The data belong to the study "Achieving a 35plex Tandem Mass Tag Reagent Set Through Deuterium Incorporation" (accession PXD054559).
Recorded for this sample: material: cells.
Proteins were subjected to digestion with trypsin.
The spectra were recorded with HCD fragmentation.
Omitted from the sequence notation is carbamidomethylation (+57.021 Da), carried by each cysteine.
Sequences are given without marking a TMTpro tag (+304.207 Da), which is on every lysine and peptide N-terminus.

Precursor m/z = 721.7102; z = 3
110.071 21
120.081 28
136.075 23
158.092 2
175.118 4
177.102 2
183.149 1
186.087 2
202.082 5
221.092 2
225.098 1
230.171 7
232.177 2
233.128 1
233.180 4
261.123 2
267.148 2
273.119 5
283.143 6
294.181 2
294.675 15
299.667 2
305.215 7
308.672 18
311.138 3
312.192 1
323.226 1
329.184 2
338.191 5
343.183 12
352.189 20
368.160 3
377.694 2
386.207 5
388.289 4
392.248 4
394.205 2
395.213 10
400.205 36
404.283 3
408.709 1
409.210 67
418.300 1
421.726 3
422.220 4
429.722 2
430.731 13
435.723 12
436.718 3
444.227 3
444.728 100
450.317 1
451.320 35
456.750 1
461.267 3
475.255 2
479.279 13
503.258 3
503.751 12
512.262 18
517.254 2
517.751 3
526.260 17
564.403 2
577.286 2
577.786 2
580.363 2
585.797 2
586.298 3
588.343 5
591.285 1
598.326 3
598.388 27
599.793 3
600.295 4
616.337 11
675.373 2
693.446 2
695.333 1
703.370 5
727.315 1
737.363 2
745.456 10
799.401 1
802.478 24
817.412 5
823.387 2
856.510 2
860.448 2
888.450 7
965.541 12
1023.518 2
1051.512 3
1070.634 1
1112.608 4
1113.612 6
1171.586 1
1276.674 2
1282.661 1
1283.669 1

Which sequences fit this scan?
SSHSNAYFYGFFK - 99%

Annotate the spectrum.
[(110.07, "imm(H)"), (120.08, "imm(F)"), (136.08, "imm(Y)"), (158.09, "internal-NA-CO"), (186.09, "internal-NA"), (202.08, "internal-SN"), (221.09, "internal-YG"), (225.10, "internal-SH"), (273.12, "internal-SNA"), (283.14, "internal-YF-CO"), (299.67, "b3-H2O 2+"), (305.22, "cleaved tag"), (308.67, "b3 2+"), (311.14, "internal-YF"), (343.18, "b4-H2O 2+"), (352.19, "b4 2+"), (368.16, "internal-FYG"), (392.25, "b1"), (400.21, "b5-H2O 2+"), (409.21, "b5 2+"), (435.72, "b6-H2O 2+"), (444.73, "b6 2+"), (451.32, "y1"), (461.27, "b2-H2O"), (479.28, "b2"), (517.25, "b7-H2O 2+"), (517.75, "b7-NH3 2+"), (526.26, "b7 2+"), (588.34, "a3"), (591.29, "b8-NH3 2+"), (598.33, "b3-H2O"), (598.39, "y2"), (599.79, "b8 2+"), (600.30, "b8 2+ isotope"), (616.34, "b3"), (675.37, "a4"), (703.37, "b4"), (745.46, "y3"), (799.40, "b5-H2O"), (802.48, "y4"), (817.41, "b5"), (888.45, "b6"), (965.54, "y5"), (1023.52, "a7"), (1051.51, "b7"), (1112.61, "y6")]

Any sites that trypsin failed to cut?
The peptide contains none.